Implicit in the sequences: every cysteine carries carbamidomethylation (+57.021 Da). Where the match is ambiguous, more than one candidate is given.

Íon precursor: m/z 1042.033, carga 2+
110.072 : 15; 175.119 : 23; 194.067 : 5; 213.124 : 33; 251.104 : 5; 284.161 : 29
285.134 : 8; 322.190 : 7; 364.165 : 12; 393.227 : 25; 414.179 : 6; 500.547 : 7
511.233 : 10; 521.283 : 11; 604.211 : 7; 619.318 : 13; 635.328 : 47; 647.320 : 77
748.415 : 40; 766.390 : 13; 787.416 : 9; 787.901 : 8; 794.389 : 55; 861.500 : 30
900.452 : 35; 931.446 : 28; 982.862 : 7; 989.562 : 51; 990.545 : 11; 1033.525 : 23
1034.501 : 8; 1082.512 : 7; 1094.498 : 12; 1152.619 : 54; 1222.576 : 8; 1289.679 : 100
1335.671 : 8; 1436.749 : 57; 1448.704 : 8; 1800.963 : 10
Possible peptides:
- (+42.01)-GLAPEHFHYQILNQAFR | 0.99
Modifications: acetylation on the N-terminus | Theoretical neutral mass: 2082.0435 Da | From protein: Haloacid dehalogenase-like hydrolase domain-containing protein 2 (HDHD2, Q9H0R4) | Location: 116-132 | Precursor neutral mass: 2082.051 Da
Explained peaks:
- 110.072: Imm-H
- 175.119: y1
- 213.124: b2
- 284.161: b3
- 285.134: internal HF
- 322.190: y2
- 364.165: internal PEH
- 393.227: y3
- 414.179: internal EHF
- 511.233: internal PEHF
- 521.283: y4
- 619.318: a6
- 635.328: y5
- 647.320: b6
- 748.415: y6
- 766.390: a7
- 787.416: y12++
- 794.389: b7
- 861.500: y7
- 900.452: y14++
- 931.446: b8
- 989.562: y8
- 1033.525: precursor-NH3++
- 1094.498: b9
- 1152.619: y9
- 1222.576: b10
- 1289.679: y10
- 1335.671: b11
- 1436.749: y11

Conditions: Sample origin: Homo sapiens. Fragment ions were generated by HCD.